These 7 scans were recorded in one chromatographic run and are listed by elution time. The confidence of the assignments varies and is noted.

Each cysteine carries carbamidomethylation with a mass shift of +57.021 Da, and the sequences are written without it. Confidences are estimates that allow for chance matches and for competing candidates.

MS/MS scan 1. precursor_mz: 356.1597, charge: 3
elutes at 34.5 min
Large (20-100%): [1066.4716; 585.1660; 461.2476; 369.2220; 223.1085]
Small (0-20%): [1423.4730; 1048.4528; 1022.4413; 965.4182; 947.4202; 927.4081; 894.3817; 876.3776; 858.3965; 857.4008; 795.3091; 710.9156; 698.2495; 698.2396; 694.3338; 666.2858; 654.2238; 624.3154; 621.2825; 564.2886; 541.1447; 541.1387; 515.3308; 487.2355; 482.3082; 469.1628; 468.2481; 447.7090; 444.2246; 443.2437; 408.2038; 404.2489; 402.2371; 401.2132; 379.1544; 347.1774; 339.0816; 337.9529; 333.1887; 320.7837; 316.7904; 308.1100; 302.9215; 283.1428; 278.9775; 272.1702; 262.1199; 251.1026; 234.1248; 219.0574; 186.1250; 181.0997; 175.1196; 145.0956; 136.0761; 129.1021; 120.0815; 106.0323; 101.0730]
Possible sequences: {"TAVCDIPPR and a potassium ion in place of a proton (+37.956 Da), position not fixed by the fragments": 0.90}
Matched peaks: y1 175.1196 | y2 272.1702 | y3 369.2220 | y4 482.3082 | y7 894.3817 | y8 965.4182 | b5 585.1660 | b6 698.2495 | b7 795.3091 | y7-H2O 876.3776 | y8-H2O 947.4202 | a2 145.0956 | prec 1066.4716

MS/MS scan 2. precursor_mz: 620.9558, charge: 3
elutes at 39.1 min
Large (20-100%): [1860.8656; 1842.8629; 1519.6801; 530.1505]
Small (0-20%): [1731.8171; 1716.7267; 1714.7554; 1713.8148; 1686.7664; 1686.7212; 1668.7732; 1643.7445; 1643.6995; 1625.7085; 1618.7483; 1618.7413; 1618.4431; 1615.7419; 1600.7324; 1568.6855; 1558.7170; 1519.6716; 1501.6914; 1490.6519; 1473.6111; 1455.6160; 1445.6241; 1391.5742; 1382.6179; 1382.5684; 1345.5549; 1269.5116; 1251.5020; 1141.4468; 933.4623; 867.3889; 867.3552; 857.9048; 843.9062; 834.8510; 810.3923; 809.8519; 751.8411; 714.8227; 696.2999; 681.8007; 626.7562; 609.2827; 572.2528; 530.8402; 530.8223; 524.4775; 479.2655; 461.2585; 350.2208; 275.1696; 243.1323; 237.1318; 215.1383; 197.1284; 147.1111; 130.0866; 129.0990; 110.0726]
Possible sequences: no peptide assigned

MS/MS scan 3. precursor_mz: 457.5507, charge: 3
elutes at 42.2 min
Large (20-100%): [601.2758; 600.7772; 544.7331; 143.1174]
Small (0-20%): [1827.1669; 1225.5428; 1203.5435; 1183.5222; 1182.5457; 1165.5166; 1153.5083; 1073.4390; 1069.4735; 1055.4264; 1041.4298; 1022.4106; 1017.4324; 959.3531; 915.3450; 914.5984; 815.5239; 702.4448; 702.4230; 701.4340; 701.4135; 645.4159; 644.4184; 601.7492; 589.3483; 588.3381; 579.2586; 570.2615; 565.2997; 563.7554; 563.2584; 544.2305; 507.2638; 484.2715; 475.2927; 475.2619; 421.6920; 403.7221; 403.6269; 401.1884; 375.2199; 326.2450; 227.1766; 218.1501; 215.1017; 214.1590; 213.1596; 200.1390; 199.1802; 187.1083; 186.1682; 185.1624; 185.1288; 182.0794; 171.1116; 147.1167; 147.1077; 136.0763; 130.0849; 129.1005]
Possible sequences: {"GILAADESTGSIAK plus a calcium ion in place of two protons (+37.947 Da), site not determined": 0.25, "none of these": 0.75}
Matched peaks: y2 218.1501 | y5 475.2927 | y11++ 544.2305 | y12++ 600.7772 | b2 171.1116 | b12 1153.5083 | y1-NH3 130.0849 | y2-H2O 200.1390 | y12-H2O 1182.5457 | y12-NH3 1183.5222 | b11-H2O 1022.4106 | a2 143.1174

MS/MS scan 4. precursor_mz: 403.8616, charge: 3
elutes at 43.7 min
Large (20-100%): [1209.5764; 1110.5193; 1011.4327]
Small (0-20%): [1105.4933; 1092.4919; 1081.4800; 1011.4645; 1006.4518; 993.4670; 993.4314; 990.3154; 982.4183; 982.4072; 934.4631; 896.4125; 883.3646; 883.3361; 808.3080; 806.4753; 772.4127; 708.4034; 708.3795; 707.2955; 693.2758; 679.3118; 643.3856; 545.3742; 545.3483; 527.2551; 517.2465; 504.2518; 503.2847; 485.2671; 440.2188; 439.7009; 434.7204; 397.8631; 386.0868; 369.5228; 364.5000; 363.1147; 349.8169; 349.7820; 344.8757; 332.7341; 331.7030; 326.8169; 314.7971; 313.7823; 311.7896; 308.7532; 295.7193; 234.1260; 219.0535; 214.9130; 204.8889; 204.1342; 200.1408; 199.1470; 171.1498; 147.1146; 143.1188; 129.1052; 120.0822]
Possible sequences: no peptide assigned

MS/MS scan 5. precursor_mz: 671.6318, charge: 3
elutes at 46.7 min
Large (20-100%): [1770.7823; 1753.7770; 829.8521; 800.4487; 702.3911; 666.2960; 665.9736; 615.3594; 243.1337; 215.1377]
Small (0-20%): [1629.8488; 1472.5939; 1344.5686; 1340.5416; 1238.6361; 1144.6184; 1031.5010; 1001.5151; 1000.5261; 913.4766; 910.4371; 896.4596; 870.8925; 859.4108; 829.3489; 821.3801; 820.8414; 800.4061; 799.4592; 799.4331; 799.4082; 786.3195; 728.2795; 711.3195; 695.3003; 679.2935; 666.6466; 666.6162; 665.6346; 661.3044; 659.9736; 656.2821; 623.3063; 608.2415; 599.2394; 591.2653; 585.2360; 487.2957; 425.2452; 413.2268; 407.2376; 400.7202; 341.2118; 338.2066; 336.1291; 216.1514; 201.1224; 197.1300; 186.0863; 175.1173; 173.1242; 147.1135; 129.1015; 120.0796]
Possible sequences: {"EILSVDCSASNPSQAQLR plus a calcium ion in place of two protons (+37.947 Da), site not determined": 0.90}
Matched peaks: y1 175.1173 | y4 487.2957 | y5 615.3594 | y6 702.3911 | y7 799.4331 | y8 913.4766 | y9 1000.5261 | y15++ 829.3489 | y16 1770.7823 | b2 243.1337 | b6 695.3003 | y8-NH3 896.4596 | y15-NH3++ 820.8414 | y16-NH3 1753.7770 | b3-H2O 338.2066 | b4-H2O 425.2452 | a2 215.1377 | prec-H2O+++ 665.6346 | prec-NH3+++ 665.9736 | LS internal 201.1224

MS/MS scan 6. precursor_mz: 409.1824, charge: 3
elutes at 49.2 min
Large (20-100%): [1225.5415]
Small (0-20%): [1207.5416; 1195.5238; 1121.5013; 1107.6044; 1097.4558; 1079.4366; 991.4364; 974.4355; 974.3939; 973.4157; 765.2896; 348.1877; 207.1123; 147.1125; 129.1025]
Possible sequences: {"SFLYSELSNK plus a calcium ion in place of two protons (+37.947 Da), site not determined": 0.40, "none of these": 0.60}
Matched peaks: y1 147.1125 | y8 991.4364 | b3 348.1877 | b6 765.2896 | b9 1079.4366 | y1-H2O 129.1025 | y8-H2O 973.4157 | y9-NH3 1121.5013 | a2 207.1123 | prec 1225.5415

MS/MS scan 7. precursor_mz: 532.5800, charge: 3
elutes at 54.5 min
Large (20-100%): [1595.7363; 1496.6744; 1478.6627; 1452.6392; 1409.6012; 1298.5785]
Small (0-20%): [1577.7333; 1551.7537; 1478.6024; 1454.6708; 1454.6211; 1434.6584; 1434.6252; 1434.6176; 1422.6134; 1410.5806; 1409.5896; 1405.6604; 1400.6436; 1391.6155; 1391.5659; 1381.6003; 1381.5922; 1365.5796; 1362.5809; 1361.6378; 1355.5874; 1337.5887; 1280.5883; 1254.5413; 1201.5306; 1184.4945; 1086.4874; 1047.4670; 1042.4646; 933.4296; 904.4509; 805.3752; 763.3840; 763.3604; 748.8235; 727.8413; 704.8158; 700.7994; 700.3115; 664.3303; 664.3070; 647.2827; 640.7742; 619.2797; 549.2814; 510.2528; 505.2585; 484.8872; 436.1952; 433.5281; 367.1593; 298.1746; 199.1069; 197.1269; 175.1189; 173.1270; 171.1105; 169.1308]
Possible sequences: unknown

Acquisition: The study's record names Pan troglodytes and Pongo pygmaeus. Experimental condition: material: sperm cells. Proteins were cut into peptides with trypsin. Acquisition was done on Orbitrap Fusion.